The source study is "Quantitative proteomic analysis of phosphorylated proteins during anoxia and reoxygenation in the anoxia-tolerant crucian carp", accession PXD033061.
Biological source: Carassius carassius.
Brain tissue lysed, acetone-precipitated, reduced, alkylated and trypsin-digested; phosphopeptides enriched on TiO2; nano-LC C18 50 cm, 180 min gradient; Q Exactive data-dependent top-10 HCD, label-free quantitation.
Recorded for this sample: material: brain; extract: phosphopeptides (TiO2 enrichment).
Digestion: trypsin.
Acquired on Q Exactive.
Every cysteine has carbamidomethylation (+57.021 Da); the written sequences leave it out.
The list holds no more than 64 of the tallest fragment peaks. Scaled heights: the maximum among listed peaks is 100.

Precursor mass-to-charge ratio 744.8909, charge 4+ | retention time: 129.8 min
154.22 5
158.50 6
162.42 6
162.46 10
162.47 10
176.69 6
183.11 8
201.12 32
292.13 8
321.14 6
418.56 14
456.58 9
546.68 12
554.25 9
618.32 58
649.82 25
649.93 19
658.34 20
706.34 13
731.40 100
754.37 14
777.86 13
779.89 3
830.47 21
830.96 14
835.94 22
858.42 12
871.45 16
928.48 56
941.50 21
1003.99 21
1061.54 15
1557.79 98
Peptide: [Gln->pyro-Glu]-QKHPDKEVEQLIELANYQVLSQQQK (prob. 90%)
PTMs: cyclisation to pyroglutamate on the N-terminus
Calculated mass: 2975.5352 Da
Precursor error: -0.3 ppm
Explained intensity: 69%
Bond coverage: 8 of 24
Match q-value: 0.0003
Neutral mass: 2975.534 Da
Residues the ladder does not order: Q1-L11, I12-E13, Y17-Q18, S21-K25
Fragment matches:
* 183.11 = LS-H2O internal
* 201.12 = LS internal
* 292.13 = YQ internal
* 618.32 = y(5)
* 649.82 = b(11)-NH3 2+
* 658.34 = b(11) 2+
* 731.40 = y(6)
* 830.47 = y(7)
* 835.94 = b(14) 2+
* 871.45 = b(15) 2+
* 928.48 = b(16) 2+
* 941.50 = y(8)-NH3
* 1557.79 = b(13)